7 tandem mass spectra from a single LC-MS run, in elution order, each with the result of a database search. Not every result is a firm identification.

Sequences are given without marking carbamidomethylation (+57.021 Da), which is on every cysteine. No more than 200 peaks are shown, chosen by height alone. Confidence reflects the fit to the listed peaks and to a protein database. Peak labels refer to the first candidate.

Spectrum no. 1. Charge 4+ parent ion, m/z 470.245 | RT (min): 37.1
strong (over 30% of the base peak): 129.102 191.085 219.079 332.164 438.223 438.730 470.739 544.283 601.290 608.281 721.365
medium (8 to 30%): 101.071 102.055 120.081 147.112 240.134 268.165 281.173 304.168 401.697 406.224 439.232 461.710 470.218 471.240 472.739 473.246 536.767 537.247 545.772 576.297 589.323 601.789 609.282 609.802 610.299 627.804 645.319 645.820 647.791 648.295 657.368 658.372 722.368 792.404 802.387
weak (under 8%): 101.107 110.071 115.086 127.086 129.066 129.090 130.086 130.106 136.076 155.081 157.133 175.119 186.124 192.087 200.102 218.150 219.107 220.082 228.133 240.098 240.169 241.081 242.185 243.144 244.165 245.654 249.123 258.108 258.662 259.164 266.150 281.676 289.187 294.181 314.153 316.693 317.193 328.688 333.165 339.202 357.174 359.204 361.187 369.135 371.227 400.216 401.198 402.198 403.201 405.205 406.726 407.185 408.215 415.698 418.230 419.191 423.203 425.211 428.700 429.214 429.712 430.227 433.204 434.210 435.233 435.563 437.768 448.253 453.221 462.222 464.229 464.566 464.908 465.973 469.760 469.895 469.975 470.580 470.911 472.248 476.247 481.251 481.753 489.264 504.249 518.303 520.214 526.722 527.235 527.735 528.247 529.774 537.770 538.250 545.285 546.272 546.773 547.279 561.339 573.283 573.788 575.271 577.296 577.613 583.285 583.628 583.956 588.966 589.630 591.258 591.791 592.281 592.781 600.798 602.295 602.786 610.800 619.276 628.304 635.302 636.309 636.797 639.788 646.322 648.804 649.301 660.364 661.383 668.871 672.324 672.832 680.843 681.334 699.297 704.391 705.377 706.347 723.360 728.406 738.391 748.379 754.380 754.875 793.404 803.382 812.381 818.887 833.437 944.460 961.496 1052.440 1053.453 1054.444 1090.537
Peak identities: 147.112 y1, 218.150 y2, 289.187 y3, 418.230 y4, 489.264 y5, 576.297 y6, 704.391 y7, 833.437 y8, 961.496 y9, 481.251 y9(2+), 1090.537 y10, 545.772 y10(2+), 609.802 y11(2+), 645.319 y12(2+), 680.843 y13(2+), 754.380 y14(2+), 818.887 y15(2+), 588.966 y16(3+), 242.185 b2, 371.227 b3, 518.303 b4, 589.323 b5, 660.364 b6, 129.102 y1-H2O, 130.086 y1-NH3, 400.216 y4-H2O, 401.198 y4-NH3, 408.215 y8-H2O(2+), 944.460 y9-NH3, 472.739 y9-NH3(2+), 536.767 y10-H2O(2+), 600.798 y11-H2O(2+), 601.290 y11-NH3(2+), 636.797 y12-NH3(2+), 672.324 y13-NH3(2+), 561.339 a5, 101.071 Imm-Q, 101.107 Imm-K, 102.055 Imm-E, 120.081 Imm-F, 130.106 y1-H2O isotope, 481.753 y9(2+) isotope, 546.272 y10(2+) isotope, 546.773 y10(2+) 2nd isotope, 577.296 y6 isotope, 601.789 y11-NH3(2+) isotope, 602.295 y11-NH3(2+) 2nd isotope, 610.299 y11(2+) isotope, 610.800 y11(2+) 2nd isotope, 645.820 y12(2+) isotope, 646.322 y12(2+) 2nd isotope, 754.875 y14(2+) isotope
Call: IKEFAAQEQEKSAEAAK 99%
Looks chimeric with: M(ox)AIANTM(ox)R, 2+, precursor 470.22. Ions: 175.119 y1, 219.079 b2, 332.164 b3, 403.201 b4, 423.203 y3, 537.247 y4, 608.281 y5, 721.365 y6, 792.404 y7

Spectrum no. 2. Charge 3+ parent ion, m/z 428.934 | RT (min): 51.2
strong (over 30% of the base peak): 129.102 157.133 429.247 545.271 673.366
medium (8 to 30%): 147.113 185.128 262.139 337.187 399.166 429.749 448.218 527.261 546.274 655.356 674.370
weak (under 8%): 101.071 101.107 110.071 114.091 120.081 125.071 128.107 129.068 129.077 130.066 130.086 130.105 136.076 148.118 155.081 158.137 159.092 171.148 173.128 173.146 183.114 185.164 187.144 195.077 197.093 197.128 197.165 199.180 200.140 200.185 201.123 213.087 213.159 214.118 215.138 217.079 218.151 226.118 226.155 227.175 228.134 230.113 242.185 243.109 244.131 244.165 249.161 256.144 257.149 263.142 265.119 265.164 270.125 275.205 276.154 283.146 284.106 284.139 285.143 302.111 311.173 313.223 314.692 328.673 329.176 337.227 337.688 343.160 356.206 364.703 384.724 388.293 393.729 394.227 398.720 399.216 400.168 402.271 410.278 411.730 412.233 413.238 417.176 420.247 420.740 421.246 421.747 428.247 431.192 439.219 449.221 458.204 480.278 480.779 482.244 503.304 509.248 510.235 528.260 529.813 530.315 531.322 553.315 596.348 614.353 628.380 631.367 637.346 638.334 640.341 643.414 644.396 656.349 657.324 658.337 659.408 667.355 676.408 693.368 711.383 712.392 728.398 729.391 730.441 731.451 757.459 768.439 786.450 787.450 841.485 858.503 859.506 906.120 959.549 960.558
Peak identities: 147.113 y1, 275.205 y2, 388.293 y3, 730.441 y6, 858.503 y7, 959.549 y8, 480.278 y8(2+), 529.813 y9(2+), 227.175 b2, 129.102 y1-H2O, 130.086 y1-NH3, 614.353 y5-NH3, 199.180 a2, 101.071 Imm-Q, 101.107 Imm-K, 130.105 y1-H2O isotope, 148.118 y1 isotope, 200.185 a2 isotope, 480.779 y8(2+) isotope, 530.315 y9(2+) isotope, 731.451 y6 isotope, 859.506 y7 isotope, 960.558 y8 isotope
Call: ILVTQVQDLKK 90%
Looks chimeric with: AGTPVVWK, 2+, precursor 429.25. Ions: 230.113 b3, 628.380 y5, 711.383 b7, 786.450 y7

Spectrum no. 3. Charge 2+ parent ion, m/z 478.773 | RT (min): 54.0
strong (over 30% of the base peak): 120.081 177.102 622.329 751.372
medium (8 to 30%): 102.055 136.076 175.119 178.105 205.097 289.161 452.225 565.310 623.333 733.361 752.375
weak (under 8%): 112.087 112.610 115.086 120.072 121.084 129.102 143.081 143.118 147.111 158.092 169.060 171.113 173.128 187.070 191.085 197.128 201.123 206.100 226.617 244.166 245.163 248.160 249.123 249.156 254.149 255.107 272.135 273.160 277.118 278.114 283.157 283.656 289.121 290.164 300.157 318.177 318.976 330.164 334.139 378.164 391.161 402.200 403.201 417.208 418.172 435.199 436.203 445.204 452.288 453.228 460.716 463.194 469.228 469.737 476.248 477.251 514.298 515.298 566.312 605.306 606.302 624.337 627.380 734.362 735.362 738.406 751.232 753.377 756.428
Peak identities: 147.111 y1, 318.177 y3, 514.298 y5, 627.380 y6, 756.428 y7, 201.123 b2, 330.164 b3, 129.102 y1-H2O, 738.406 y7-H2O, 173.128 a2, 102.055 Imm-E, 515.298 y5 isotope
Call: SLEIPVNGK 90%
Looks chimeric with: GFEGLYNR, 2+, precursor 478.23. Ions: 175.119 y1, 205.097 b2, 289.161 y2, 334.139 b3, 391.161 b4, 452.225 y3, 565.310 y4, 622.329 y5, 751.372 y6

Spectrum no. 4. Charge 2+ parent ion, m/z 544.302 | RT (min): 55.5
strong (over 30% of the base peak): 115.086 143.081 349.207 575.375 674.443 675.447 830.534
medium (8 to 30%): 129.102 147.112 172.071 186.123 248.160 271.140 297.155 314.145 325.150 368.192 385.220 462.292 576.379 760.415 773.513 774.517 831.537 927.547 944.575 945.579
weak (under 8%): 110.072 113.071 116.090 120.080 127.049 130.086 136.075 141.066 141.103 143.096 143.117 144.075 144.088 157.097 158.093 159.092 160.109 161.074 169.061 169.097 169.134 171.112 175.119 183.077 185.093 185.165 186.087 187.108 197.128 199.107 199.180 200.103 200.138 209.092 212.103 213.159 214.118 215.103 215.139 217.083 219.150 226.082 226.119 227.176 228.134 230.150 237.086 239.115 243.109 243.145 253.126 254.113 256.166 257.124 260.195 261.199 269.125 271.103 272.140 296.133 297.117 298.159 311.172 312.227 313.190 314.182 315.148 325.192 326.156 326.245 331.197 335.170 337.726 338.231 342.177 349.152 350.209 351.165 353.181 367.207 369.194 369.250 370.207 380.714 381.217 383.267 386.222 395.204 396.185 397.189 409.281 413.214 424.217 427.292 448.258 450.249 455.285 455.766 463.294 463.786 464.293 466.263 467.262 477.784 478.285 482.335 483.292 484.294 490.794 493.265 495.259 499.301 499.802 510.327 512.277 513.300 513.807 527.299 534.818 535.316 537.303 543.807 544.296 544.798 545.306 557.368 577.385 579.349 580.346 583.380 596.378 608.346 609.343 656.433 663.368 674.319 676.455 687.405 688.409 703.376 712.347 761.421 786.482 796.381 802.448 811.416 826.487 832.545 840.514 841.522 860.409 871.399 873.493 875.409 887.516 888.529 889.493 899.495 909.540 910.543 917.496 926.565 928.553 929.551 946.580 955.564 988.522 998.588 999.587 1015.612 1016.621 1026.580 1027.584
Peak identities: 147.112 y1, 248.160 y2, 493.265 y5, 663.368 y7, 760.415 y8, 380.714 y8(2+), 873.493 y9, 988.522 y10, 215.103 b2, 129.102 y1-H2O, 130.086 y1-NH3, 230.150 y2-H2O, 187.108 a2, 381.217 y8(2+) isotope, 761.421 y8 isotope
Call: VDLPAVSASTK 90%

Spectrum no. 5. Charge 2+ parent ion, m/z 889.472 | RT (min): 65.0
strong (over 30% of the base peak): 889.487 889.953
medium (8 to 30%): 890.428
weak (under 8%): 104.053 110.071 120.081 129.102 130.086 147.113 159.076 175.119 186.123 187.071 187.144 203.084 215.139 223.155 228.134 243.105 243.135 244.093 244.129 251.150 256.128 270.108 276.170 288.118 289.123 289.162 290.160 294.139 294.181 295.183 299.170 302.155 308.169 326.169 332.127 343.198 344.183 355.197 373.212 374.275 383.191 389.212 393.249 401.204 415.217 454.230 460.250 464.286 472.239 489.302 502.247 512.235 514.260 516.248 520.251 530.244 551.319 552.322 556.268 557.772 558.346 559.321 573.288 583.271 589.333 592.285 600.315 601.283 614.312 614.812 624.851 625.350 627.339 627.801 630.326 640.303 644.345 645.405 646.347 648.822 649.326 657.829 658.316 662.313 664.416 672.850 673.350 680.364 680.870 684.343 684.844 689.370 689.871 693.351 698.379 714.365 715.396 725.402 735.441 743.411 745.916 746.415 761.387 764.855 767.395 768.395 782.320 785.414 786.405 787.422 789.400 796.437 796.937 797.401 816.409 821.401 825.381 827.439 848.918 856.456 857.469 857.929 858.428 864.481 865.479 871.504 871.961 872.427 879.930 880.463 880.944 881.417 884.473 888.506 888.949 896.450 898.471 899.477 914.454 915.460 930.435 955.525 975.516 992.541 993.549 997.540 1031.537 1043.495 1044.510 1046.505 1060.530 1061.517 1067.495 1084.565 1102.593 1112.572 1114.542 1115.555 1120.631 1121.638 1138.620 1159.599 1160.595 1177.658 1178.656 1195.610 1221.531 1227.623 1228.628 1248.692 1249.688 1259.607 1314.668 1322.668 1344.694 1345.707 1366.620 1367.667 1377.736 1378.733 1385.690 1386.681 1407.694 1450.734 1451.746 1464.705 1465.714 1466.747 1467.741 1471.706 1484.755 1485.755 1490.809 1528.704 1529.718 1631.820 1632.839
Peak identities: 147.113 y1, 294.181 y2, 393.249 y3, 464.286 y4, 551.319 y5, 735.441 y7, 864.481 y8, 992.541 y9, 1120.631 y10, 1177.658 y11, 589.333 y11(2+), 1248.692 y12, 624.851 y12(2+), 1377.736 y13, 689.370 y13(2+), 1490.809 y14, 745.916 y14(2+), 796.437 y15(2+), 187.071 b2, 288.118 b3, 401.204 b4, 530.244 b5, 601.283 b6, 786.405 b8, 914.454 b9, 1043.495 b10, 1114.542 b11, 557.772 b11(2+), 1227.623 b12, 614.312 b12(2+), 1314.668 b13, 657.829 b13(2+), 1385.690 b14, 693.351 b14(2+), 1484.755 b15, 1631.820 b16, 816.409 b16(2+), 129.102 y1-H2O, 130.086 y1-NH3, 276.170 y2-H2O, 975.516 y9-NH3, 680.364 y13-H2O(2+), 270.108 b3-H2O, 383.191 b4-H2O, 512.235 b5-H2O, 583.271 b6-H2O, 768.395 b8-H2O, 896.450 b9-H2O, 648.822 b13-H2O(2+), 1367.667 b14-H2O, 684.343 b14-H2O(2+), 1466.747 b15-H2O, 1467.741 b15-NH3, 159.076 a2, 502.247 a5, 573.288 a6, 880.463 p-H2O(2+), 186.123 internal-GK, 187.144 internal-TL-CO, 215.139 internal-TL, 243.135 internal-LE, 326.169 internal-ETL-H2O, 343.198 internal-ALSA, 344.183 internal-ETL, 415.217 internal-TLEA, 120.081 Imm-F, 289.123 b3 isotope, 295.183 y2 isotope, 552.322 y5 isotope, 614.812 b12(2+) isotope, 625.350 y12(2+) isotope, 649.326 b13-H2O(2+) isotope, 680.870 y13-H2O(2+) isotope, 684.844 b14-H2O(2+) isotope, 689.871 y13(2+) isotope, 746.415 y14(2+) isotope, 796.937 y15(2+) isotope, 865.479 y8 isotope, 915.460 b9 isotope, 993.549 y9 isotope, 1121.638 y10 isotope, 1178.656 y11 isotope, 1228.628 b12 isotope, 1249.688 y12 isotope, 1378.733 y13 isotope, 1485.755 b15 isotope
Call: GETLEAGKQEALSAVFK 99%
Looks chimeric with: HLGPDM(ox)DVPAGDIGVGGR, 2+, precursor 889.93. Ions: 175.119 y1, 251.150 b2, 289.162 y3, 308.169 b3, 520.251 b5, 898.471 y10, 997.540 y11, 1112.572 y12, 1259.607 y13, 1528.704 y16

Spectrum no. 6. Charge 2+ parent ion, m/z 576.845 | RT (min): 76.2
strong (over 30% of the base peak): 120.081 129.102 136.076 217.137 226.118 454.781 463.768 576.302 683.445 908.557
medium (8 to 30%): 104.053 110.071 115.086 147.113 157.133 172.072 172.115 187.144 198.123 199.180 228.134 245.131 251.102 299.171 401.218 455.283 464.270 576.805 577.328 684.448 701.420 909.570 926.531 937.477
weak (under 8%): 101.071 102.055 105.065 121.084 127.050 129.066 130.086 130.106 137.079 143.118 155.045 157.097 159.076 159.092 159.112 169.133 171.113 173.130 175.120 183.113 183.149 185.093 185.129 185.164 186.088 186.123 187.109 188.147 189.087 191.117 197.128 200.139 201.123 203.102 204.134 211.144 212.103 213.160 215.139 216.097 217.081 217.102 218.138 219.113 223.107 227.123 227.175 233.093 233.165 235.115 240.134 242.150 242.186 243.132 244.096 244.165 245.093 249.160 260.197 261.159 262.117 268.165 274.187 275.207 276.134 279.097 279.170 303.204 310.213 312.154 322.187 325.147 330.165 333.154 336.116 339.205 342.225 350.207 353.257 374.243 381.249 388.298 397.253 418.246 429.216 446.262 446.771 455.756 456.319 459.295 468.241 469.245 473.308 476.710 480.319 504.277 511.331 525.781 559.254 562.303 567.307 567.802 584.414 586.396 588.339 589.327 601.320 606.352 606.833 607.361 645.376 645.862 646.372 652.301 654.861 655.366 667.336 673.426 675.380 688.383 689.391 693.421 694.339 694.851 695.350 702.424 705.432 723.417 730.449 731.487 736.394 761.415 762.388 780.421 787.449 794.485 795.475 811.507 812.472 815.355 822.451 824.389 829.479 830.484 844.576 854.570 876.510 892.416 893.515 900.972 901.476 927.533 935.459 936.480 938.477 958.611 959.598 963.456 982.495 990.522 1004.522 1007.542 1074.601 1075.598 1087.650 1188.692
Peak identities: 147.113 y1, 204.134 y2, 303.204 y3, 473.308 y5, 586.396 y6, 683.445 y7, 342.225 y7(2+), 811.507 y8, 908.557 y9, 454.781 y9(2+), 245.131 b2, 129.102 y1-H2O, 130.086 y1-NH3, 186.123 y2-H2O, 187.109 y2-NH3, 217.137 a2, 268.165 internal-PLG, 381.249 internal-PLGI, 480.319 internal-PLGIV, 101.071 Imm-Q, 104.053 Imm-M, 130.106 y1-H2O isotope, 218.138 a2 isotope, 455.283 y9(2+) isotope, 684.448 y7 isotope
Call: MLPQPLGIVGK 99%
Looks chimeric with: GNIGVTTENIFPVIKK, 3+, precursor 577.33. Ions: 172.072 b2, 275.207 y2, 584.414 y5, 958.611 y8, 1087.650 y9, 1188.692 y10

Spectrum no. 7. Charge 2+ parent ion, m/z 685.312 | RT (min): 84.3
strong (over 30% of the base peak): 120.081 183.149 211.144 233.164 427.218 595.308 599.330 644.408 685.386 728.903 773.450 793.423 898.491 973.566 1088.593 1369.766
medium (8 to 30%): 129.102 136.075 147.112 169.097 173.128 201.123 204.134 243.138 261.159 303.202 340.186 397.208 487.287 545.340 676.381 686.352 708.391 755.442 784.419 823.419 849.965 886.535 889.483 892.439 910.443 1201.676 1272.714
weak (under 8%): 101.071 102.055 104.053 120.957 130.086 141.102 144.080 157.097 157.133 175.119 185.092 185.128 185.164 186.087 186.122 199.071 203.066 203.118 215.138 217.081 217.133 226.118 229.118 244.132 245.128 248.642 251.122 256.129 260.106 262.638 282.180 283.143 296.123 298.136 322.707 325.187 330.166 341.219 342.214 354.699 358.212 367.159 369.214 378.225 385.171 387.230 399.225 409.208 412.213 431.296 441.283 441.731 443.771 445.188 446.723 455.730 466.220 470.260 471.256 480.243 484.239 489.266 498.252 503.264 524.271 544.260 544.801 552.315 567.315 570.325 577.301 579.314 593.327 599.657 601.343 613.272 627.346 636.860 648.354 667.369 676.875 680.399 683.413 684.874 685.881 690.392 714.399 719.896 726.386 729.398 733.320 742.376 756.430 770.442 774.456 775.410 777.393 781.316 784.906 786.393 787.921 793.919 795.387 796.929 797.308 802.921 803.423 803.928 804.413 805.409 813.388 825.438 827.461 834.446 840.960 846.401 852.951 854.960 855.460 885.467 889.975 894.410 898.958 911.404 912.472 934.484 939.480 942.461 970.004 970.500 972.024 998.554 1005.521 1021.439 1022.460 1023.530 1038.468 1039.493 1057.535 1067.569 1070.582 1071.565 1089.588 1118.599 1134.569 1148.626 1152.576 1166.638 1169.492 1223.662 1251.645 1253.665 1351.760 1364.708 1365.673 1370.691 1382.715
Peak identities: 147.112 y1, 797.308 y7, 1038.468 y9, 1169.492 y10, 201.123 b2, 129.102 y1-H2O, 130.086 y1-NH3, 733.320 y7-CH4SO, 846.401 y8-CH4SO, 1021.439 y9-NH3, 173.128 a2, 101.071 Imm-Q, 102.055 Imm-E, 104.053 Imm-M
Call: SLMQLAEDM(ox)GMK 40%; alternatively SLMQLAEDMGM(ox)K 40%; alternatively SLM(ox)QLAEDMGMK 10%
Looks chimeric with: IFPIESPAIDSIEVNKVGK, 3+, precursor 686.05. Ions: 204.134 y2, 261.159 b2, 303.202 y3, 358.212 b3, 431.296 y4, 545.340 y5, 644.408 y6, 773.450 y7, 784.419 b7, 855.460 b8, 886.535 y8, 973.566 y9, 1088.593 y10, 1201.676 y11, 1272.714 y12, 1369.766 y13

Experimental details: Protein digestion was performed with trypsin. MS/MS on Orbitrap Exploris 480, fragmentation by HCD.